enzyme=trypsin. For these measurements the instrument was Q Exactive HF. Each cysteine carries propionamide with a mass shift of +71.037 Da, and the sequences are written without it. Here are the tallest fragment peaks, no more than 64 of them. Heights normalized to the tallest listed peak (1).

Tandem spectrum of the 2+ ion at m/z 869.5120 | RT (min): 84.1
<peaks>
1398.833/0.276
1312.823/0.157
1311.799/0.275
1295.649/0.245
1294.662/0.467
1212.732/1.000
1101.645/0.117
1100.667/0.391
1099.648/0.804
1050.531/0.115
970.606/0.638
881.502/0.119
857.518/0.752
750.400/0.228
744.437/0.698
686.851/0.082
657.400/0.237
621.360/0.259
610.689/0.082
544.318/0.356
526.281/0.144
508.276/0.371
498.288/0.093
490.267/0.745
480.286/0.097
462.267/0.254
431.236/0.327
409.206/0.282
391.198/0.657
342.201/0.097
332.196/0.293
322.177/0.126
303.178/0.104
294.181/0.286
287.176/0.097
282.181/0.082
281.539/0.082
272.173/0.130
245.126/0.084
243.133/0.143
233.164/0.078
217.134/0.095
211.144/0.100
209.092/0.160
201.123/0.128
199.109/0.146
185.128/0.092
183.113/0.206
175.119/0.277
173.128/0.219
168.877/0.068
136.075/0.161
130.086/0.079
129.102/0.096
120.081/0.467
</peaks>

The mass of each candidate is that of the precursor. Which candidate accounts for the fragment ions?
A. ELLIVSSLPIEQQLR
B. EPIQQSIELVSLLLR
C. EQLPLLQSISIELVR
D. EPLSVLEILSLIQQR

Best fit: D

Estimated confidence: very strong, 99%
Assignments: internal LS-CO = 173.128; y1 = 175.119; internal LS-H2O = 183.113; a2 = 199.109; internal LS = 201.123; b2-H2O = 209.092; internal PL = 211.144; internal LE = 243.133; y2 = 303.178; b3-H2O = 322.177; internal VLE = 342.201; b4-H2O = 409.206; y3 = 431.236; b5-H2O = 508.276; y4 = 544.318; b6-H2O = 621.360; y5 = 657.400; y6 = 744.437; b7-H2O = 750.400; y7 = 857.518; b8 = 881.502; y8 = 970.606; y9 = 1099.648; y10 = 1212.732; y11 = 1311.799; y12 = 1398.833